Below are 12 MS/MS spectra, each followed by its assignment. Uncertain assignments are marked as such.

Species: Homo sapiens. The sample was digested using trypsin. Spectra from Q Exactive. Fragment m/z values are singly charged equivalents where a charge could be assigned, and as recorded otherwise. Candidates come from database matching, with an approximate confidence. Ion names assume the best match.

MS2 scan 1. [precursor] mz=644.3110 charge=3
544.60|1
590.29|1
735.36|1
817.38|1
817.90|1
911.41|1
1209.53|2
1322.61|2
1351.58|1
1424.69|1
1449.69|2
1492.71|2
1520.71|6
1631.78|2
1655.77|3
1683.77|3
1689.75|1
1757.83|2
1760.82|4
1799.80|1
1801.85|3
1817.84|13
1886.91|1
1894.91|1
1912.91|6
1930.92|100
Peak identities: 1930.92 precursor, 1817.84 y15, 1520.71 b13, 1760.82 y14, 1655.77 a14, 1683.77 b14, 1492.71 a13
Shortlist:
- LGEYYLQNAFLVAYTK with a calcium ion in place of two protons (+37.947 Da); the site is not settled: 0.40
- other: 0.60

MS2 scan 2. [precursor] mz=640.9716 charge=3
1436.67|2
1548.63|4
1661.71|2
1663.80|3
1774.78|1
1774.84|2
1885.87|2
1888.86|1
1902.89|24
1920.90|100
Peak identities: 1920.90 precursor, 1548.63 b13, 1663.80 y14, 1661.71 b14, 1774.84 y15-17, 1436.67 y12, 1774.78 b15
Shortlist:
- EQNIVFNAETYSNLIK with a calcium ion in place of two protons (+37.947 Da) (unlocalised): 0.40
- other: 0.60

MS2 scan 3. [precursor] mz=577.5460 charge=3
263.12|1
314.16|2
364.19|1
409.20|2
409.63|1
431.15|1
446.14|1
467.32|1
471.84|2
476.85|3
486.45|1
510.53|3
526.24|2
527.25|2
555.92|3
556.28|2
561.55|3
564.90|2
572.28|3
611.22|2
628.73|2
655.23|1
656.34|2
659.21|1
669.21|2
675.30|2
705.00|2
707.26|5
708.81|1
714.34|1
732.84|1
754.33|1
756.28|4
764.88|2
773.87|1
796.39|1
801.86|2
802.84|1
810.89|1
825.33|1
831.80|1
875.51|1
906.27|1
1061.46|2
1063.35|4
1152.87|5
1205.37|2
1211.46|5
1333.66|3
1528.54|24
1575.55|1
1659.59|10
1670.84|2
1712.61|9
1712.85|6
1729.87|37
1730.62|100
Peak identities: 1730.62 precursor, 1528.54 y12, 1659.59 y13, 707.26 y11^2+, 1211.46 y9, 756.28 y12-17^2+, 1205.37 b10, 471.84 y11^3+, 526.24 y4, 655.23 y10-17^2+, 431.15 y7-17^2+
Shortlist:
- AMDSDWFAENYMGR, carrying a calcium ion in place of two protons (+37.947 Da) at an undetermined site: 0.25
- other: 0.75

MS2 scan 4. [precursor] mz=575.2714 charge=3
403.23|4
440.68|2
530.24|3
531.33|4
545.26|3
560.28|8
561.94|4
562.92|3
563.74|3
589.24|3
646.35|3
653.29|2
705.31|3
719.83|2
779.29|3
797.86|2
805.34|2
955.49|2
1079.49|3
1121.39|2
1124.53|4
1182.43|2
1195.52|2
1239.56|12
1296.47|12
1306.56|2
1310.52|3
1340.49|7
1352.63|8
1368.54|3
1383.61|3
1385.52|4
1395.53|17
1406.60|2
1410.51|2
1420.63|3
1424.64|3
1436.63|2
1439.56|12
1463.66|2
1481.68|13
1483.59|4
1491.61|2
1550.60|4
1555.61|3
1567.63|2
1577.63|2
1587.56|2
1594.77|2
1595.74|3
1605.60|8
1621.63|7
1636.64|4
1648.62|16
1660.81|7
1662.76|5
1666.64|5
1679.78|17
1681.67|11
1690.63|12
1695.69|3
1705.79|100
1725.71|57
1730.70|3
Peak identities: 1481.68 y12, 1239.56 y10, 1352.63 y11, 1124.53 y9, 531.33 y4, 403.23 y3, 1420.63 b12, 646.35 y5, 1594.77 y13, 1463.66 y12-18
Shortlist:
- EIEIDIEPTDKVER with a calcium ion in place of two protons (+37.947 Da); the site is not settled: 0.40
- other: 0.60

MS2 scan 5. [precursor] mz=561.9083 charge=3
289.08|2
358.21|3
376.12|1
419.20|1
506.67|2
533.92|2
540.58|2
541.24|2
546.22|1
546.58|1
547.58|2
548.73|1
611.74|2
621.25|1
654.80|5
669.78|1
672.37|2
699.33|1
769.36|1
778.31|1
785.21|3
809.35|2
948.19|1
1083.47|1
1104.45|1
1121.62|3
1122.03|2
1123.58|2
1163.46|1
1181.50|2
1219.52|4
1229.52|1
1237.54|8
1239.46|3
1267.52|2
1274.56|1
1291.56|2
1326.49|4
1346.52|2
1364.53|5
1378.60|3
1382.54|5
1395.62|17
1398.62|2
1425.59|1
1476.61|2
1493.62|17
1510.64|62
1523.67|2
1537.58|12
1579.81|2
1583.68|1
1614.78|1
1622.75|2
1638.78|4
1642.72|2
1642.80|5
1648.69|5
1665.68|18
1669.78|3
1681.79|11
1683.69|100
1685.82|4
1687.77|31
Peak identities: nothing assigned
Shortlist: unidentified

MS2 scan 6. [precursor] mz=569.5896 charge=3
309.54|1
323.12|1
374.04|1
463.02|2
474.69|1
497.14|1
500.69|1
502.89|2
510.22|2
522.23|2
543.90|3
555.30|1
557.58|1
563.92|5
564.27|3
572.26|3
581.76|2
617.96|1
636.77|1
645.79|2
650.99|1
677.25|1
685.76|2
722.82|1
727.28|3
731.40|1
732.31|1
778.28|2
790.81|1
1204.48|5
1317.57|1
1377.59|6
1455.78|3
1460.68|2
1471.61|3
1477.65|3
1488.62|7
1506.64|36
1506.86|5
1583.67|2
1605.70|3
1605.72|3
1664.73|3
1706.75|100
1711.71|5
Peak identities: 1706.75 precursor, 1506.64 y13, 1488.62 y13-18, 1377.59 y12, 563.92 precursor-17^3+, 1204.48 b11, 1605.70 y14, 645.79 y11^2+, 502.89 y13^3+, 731.40 y6, 636.77 y11-18^2+
Shortlist:
- TVESEAASYLDQISR, carrying a calcium ion in place of two protons (+37.947 Da) at an undetermined site: 0.35
- other: 0.65

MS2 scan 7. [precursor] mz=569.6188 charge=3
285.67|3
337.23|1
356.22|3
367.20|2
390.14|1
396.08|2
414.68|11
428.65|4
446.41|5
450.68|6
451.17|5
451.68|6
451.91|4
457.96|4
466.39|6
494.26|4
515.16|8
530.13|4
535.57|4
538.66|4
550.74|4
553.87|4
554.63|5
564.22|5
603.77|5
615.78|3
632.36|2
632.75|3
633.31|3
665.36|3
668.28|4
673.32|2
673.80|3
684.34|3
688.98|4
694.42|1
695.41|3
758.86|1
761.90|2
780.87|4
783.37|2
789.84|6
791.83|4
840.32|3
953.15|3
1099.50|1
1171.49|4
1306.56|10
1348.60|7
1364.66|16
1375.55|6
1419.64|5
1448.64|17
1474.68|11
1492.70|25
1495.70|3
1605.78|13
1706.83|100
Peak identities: 1706.83 precursor, 1492.70 y13, 1605.78 y14, 1474.68 y13-18, 1171.49 b11, 694.42 y6
Shortlist:
- TLEFAGQDLSAYLLK and a potassium ion in place of a proton (+37.956 Da), position not fixed by the fragments: 0.35
- other: 0.65

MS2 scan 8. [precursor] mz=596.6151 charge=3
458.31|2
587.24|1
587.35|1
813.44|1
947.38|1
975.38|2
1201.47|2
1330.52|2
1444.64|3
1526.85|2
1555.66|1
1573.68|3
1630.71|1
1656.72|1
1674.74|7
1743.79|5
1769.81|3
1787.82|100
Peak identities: 1787.82 precursor, 1674.74 y14, 1573.68 y13, 1444.64 y12, 1330.52 b11, 975.38 b8, 1201.47 b10, 458.31 y4, 813.44 y7, 587.35 y5, 1656.72 y14-18, 947.38 a8, 1555.66 y13-18
Shortlist:
- ITELMGYEPEELLGR + a potassium ion in place of a proton (+37.956 Da) (site open): 0.40
- other: 0.60

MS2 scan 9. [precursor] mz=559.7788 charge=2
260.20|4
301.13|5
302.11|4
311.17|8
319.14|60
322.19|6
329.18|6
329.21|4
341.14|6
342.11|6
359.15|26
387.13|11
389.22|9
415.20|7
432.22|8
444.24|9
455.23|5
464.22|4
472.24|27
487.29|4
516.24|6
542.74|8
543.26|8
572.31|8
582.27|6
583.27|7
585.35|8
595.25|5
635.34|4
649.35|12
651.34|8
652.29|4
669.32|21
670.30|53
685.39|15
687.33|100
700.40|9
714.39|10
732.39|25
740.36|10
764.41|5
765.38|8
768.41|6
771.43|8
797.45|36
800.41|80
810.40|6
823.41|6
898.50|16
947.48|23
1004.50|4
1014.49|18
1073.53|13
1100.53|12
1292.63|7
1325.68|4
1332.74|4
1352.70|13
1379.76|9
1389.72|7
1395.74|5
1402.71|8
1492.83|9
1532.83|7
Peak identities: 687.33 b6, 800.41 b7, 319.14 y2, 670.30 b6-17, 472.24 internal EQTI, 359.15 internal EQT, 669.32 b6-18, 311.17 b3-18, 432.22 y3, 415.20 y3-17, 516.24 y4-17, 341.14 internal EQT-18, 329.18 b3, 301.13 y2-18, 302.11 y2-17
Shortlist:
- EKAEQTIWN: 0.40
- other: 0.60

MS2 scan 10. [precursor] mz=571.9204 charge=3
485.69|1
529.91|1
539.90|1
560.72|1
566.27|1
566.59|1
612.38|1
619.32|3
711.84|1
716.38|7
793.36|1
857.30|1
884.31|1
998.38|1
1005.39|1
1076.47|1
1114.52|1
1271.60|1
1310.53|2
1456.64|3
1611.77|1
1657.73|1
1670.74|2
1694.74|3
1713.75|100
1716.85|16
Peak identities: 1713.75 precursor, 716.38 y6, 1456.64 y12, 619.32 y5, 998.38 b9
Shortlist:
- GAEEMETVIPVDVMR with a calcium ion in place of two protons (+37.947 Da) (unlocalised): 0.40
- other: 0.60

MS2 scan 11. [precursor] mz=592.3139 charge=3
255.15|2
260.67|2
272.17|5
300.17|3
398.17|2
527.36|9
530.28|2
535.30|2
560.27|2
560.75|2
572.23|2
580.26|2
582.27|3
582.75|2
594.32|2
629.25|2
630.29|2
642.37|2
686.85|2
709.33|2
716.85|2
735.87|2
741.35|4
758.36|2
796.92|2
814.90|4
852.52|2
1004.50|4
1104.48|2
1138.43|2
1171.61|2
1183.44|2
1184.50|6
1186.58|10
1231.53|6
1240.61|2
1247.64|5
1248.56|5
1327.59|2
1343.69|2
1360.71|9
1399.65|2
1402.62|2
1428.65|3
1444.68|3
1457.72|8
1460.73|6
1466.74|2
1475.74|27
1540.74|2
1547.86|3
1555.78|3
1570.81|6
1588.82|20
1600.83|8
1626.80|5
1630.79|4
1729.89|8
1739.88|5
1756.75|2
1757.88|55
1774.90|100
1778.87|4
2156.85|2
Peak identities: 1774.90 precursor, 1475.74 y13, 1588.82 y14, 527.36 y5, 1360.71 y12, 1457.72 y13-18, 1231.53 b10-17, 1570.81 y14-18, 272.17 a2, 1247.64 y11, 1248.56 b10, 814.90 b14^2+, 1444.68 b12, 300.17 b2, 530.28 y14^3+, 1540.74 b13-17, 1327.59 b11-18, 642.37 y6, 560.27 y10^2+, 852.52 y8, 1343.69 y12-17
Shortlist:
- WLDLKDNPLDPVLAK with a potassium ion in place of a proton (+37.956 Da); the site is not settled: 0.90
Protein's organism: Homo sapiens

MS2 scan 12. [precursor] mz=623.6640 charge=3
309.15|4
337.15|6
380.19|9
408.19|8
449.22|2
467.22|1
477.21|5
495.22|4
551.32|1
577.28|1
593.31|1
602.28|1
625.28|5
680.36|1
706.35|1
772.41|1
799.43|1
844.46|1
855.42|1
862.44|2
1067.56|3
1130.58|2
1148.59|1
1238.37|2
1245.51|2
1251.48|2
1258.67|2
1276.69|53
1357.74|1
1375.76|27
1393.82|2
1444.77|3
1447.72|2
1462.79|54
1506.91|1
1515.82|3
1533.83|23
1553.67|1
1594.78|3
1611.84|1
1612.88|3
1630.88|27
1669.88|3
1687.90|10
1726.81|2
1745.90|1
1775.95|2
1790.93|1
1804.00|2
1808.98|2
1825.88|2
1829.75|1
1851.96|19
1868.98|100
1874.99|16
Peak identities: nothing assigned
Shortlist: unknown